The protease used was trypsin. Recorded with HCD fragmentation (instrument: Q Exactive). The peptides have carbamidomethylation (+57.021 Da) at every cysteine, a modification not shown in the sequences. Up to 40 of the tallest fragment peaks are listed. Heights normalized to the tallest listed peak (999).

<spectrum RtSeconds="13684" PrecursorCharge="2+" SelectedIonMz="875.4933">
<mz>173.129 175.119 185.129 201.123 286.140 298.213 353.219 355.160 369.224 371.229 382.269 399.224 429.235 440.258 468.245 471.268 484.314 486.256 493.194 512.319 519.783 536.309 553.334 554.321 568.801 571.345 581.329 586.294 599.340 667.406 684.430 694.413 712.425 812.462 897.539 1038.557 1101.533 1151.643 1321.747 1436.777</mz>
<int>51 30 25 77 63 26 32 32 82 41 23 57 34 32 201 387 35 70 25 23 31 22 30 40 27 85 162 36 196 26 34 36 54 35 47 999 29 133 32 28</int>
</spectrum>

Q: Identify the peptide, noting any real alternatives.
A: SLLDGLIPELLDPQAR
Estimated probability: 0.99

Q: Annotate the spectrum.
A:
a2	173.129
y1	175.119
b2	201.123
int LDG	286.140
int LLDG	399.224
b4	429.235
b5-H2O	468.245
y4	471.268
b5	486.256
y9^2	519.783
a6	571.345
b6-H2O	581.329
y5	586.294
b6	599.340
a7	684.430
b7-H2O	694.413
b7	712.425
y7	812.462
y9	1038.557
y10	1151.643
y12	1321.747
y13	1436.777

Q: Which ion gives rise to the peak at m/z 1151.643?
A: m/z 1151.643: y10, the last 10 residues (IPELLDPQAR), charge 1+.